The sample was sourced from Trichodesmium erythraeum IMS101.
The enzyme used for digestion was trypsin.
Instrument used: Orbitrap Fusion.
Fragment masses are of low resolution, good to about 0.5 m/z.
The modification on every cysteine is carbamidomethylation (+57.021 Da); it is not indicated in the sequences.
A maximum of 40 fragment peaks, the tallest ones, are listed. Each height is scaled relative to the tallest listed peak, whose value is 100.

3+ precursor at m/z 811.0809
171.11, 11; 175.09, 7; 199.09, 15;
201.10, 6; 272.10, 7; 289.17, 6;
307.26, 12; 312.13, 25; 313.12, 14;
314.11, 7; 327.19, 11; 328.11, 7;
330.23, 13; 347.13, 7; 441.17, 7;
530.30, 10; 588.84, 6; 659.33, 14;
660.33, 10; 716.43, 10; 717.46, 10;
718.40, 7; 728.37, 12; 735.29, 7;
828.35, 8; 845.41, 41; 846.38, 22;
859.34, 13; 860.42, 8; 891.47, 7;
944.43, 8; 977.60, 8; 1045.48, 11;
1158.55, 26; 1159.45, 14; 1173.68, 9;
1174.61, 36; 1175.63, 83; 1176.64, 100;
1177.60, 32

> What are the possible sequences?
KAQLATDMLADVETVWEQINR
Assignment confidence: 0.99
Lower-ranked matches: -

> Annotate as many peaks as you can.
175.09 y1 | 272.10 y2-NH3 | 289.17 y2 | 307.26 b6²⁺ | 330.23 y5²⁺ | 441.17 b4 | 530.30 y4 | 659.33 y5 | 728.37 b7 | 735.29 b14-H2O²⁺ | 828.35 y6-NH3 | 845.41 y6 | 846.38 y6+i | 859.34 b8 | 860.42 b8+i | 944.43 y7 | 1045.48 y8 | 1158.55 b11 | 1159.45 b11+i | 1174.61 y9

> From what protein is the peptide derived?
Uncharacterized protein (Tery_4248, Q10WX6), residues 179 to 199.

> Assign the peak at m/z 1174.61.
m/z 1174.61 is y9: the last 9 residues (ETVWEQINR), charge 1+.

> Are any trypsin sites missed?
Count: 1. Location: after K1.